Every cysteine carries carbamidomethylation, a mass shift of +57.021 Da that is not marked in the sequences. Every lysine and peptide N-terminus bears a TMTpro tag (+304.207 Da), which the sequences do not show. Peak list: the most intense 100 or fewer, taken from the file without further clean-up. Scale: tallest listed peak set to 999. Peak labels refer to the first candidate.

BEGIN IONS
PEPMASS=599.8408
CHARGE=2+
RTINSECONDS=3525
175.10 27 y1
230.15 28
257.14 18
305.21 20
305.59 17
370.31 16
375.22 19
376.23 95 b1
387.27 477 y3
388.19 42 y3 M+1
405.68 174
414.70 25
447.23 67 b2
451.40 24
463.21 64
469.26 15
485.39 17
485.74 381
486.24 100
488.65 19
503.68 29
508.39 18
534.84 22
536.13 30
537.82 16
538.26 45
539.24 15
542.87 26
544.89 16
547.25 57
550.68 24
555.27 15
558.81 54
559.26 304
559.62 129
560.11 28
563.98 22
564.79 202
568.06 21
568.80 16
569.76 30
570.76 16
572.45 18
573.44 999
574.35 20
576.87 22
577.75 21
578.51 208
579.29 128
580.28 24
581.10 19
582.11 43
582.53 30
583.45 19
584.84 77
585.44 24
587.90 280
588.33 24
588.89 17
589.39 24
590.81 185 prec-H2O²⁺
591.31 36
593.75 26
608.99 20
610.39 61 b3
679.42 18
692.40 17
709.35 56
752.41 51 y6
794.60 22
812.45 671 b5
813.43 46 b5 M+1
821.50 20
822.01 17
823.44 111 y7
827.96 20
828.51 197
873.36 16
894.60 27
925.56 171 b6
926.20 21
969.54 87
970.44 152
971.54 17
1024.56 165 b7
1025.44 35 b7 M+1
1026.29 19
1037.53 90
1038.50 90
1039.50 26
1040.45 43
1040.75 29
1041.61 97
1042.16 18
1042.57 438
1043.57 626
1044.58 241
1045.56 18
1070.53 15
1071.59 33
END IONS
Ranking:
1) AAYSDLVR (prob. 0.99)
Modified residues: only the fixed ones
Molecular formula: C47[13C]7H88N12[15N]2O16
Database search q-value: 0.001
Protein: exo-alpha-sialidase (KY5_2262c, A0A291Q664)
Residues: 319-326
Residues the ladder does not order: S4-D5

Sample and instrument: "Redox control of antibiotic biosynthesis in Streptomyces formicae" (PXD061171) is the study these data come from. Species sampled: Streptomyces formicae. The sample: material: whole-cell biomass; medium: SFM agar; time: 5 days growth. Digestion protease: trypsin. Acquisition details: instrument Orbitrap Eclipse, fragmentation CID. Fragment m/z values are accurate only to about 0.5.